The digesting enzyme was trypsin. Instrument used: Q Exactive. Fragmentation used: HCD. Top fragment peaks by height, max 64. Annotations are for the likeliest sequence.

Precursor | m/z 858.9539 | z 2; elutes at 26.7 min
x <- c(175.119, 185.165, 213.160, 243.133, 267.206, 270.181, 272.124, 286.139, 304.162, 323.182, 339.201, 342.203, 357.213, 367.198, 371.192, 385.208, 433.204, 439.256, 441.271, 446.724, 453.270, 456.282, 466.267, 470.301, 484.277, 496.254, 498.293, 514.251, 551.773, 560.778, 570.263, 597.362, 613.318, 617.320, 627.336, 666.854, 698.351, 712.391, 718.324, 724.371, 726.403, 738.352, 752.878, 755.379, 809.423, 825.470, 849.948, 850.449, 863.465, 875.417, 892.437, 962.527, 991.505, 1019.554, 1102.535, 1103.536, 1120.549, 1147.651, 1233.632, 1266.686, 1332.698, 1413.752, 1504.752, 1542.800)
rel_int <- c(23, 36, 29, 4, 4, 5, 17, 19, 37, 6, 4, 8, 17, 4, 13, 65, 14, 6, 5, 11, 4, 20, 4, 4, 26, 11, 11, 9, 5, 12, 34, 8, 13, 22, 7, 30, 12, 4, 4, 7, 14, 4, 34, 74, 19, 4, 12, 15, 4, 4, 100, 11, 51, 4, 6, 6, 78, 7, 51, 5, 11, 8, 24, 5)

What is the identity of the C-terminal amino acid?
It is arginine (R).

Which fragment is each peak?
175.119 y1 +R; 304.162 y2 +E; 433.204 y3 +E; 570.263 y4 +H; 698.351 y5 +K; 755.379 y6 +G; 892.437 y7 +H; 446.724 y7++; 991.505 y8 +V; 496.254 y8++; 1120.549 y9 +E; 560.778 y9++; 1233.632 y10 +I; 617.320 y10++; 1332.698 y11 +V; 666.854 y11++; 724.371 y12++ +D; 1504.752 y13 +G; 752.878 y13++; 809.423 y14++ +L; 213.160 b2 +VL; 270.181 b3 +G; 385.208 b4 +D; 484.277 b5 +V; 597.362 b6 +I; 726.403 b7 +E; 825.470 b8 +V; 962.527 b9 +H; 1019.554 b10 +G; 1147.651 b11 +K; 1413.752 b13 +HE; 1542.800 b14 +E; 738.352 y6-NH3; 875.417 y7-NH3; 1102.535 y9-H2O; 551.773 y9-H2O++; 367.198 b4-H2O; 466.267 b5-H2O; 1266.686 b12-H2O; 185.165 a2; 357.213 a4; 456.282 a5; 849.948 precursor-H2O++; 850.449 precursor-NH3++; 243.133 internal IE; 272.124 internal GDV; 286.139 internal LGD; 323.182 internal HGK; 342.203 internal VIE; 441.271 internal VIEV; 1103.536 y9-H2O 13C

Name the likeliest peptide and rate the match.
VLGDVIEVHGKHEER
Confidence: near certain, 99%
Alternative assignments: none found

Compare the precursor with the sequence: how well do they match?
The computed m/z is 858.9550; the error is therefore -1.3 ppm.

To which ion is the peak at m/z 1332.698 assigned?
m/z 1332.698 is labelled y11, which refers to the last 11 residues (VIEVHGKHEER), charge 1+.